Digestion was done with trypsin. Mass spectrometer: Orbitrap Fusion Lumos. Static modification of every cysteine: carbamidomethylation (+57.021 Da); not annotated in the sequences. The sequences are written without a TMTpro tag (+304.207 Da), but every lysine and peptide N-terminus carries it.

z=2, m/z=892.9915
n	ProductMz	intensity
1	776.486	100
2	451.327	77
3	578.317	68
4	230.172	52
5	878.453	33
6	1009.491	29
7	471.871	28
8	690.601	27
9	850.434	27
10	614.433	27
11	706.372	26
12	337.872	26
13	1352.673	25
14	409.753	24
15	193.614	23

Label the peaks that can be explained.
mz,ion
451.327,y1
776.486,y4
578.317,b3
706.372,b4
878.453,b6
1009.491,b7

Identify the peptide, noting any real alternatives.
- GTDQATMPEVK, high

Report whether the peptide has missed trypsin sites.
Zero missed sites.

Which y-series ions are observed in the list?
y1 and y4.

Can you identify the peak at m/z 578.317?
m/z 578.317 is assigned as b3, that is, the first 3 residues (GTD), charge 1+.

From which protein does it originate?
Multivesicular body subunit 12B (Mvb12b, Q6KAU4), residues 24 to 34.